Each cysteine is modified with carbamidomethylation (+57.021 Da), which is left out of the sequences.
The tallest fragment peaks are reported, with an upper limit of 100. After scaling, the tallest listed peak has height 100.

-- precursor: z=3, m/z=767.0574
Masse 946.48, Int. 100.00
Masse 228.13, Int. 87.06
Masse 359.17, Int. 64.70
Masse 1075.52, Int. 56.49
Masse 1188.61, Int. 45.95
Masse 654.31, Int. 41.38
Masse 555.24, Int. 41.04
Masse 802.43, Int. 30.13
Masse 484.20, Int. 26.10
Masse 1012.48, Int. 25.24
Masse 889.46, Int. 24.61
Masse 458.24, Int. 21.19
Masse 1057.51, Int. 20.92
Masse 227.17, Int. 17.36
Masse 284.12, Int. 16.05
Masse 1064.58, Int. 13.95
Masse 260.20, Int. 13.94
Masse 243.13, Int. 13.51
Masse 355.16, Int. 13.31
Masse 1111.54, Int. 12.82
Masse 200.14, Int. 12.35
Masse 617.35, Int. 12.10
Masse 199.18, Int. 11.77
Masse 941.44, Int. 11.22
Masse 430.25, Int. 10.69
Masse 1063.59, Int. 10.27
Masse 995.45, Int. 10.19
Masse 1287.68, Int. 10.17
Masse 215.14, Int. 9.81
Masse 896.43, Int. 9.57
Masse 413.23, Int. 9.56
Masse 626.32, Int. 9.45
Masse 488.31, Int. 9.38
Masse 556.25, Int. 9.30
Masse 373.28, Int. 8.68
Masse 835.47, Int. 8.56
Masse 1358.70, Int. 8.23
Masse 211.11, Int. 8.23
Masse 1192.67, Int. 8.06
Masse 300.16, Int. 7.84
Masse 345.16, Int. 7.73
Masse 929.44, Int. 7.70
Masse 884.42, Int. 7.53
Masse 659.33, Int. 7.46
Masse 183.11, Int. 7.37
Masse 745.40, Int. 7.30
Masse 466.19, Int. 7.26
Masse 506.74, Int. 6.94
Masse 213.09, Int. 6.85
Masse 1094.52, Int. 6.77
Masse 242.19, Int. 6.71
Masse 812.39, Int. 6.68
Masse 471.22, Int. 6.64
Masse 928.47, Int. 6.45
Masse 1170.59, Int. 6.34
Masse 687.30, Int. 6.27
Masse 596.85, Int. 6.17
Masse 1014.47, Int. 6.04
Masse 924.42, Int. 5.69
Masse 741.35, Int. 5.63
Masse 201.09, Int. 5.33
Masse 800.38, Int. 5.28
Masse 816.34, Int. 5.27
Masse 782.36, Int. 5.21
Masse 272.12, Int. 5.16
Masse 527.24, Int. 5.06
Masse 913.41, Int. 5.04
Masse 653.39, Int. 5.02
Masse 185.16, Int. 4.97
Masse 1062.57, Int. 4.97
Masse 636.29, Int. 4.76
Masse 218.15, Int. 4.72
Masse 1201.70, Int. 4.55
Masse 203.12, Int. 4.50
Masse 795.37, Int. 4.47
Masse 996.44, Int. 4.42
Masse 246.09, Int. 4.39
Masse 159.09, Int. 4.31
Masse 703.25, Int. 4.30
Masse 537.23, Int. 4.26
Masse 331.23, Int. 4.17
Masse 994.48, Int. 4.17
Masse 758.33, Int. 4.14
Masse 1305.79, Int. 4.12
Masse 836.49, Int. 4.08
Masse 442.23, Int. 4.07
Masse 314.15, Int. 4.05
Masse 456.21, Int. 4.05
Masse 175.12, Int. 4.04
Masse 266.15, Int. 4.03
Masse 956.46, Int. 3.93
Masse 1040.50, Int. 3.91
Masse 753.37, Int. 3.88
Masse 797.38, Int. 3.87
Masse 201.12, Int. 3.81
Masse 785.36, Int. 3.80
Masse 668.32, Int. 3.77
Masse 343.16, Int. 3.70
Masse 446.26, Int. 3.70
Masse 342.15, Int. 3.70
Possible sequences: {"LNMVPDAAEAVIEGSGQEDILK": 0.99}
Mods: none | Matched intensity: 70% | Backbone bonds with an ion: 16 of 21 | Protein's organism: Bacillus atrophaeus | Measured neutral mass: 2298.150 Da
What each peak is:
199.18: internal IL-CO
200.14: a(2)
201.09: internal AE
211.11: b(2)-NH3
213.09: internal PD
215.14: internal IE-CO
227.17: internal IL
228.13: b(2)
242.19: y(2)-H2O
243.13: internal IE
246.09: internal NM
260.20: y(2)
272.12: internal AAE
284.12: internal PDA
300.16: internal EAV
342.15: b(3)-NH3
343.16: internal AAEA
345.16: internal NMV
355.16: internal PDAA
359.17: b(3)
373.28: y(3)
430.25: a(4)
458.24: b(4)
484.20: internal PDAAE
488.31: y(4)
555.24: internal PDAAEA
617.35: y(5)
741.35: b(7)
795.37: b(8)-NH3
802.43: y(7)
812.39: b(8)
889.46: y(8)
924.42: b(9)-NH3
928.47: y(9)-H2O
941.44: b(9)
946.48: y(9)
995.45: b(10)-NH3
1012.48: b(10)
1057.51: y(10)-H2O
1075.52: y(10)
1094.52: b(11)-NH3
1111.54: b(11)
1170.59: y(11)-H2O
1188.61: y(11)
1287.68: y(12)

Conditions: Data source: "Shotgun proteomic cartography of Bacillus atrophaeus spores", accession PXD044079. The analysed material came from Bacillus atrophaeus ATCC 9372. Conditions of this sample: strain: ATCC 9372; material: spores; extract: SDS-PAGE single band, trypsin digest. Digestion enzyme: trypsin. Tandem mass spectra were obtained on Q Exactive HF.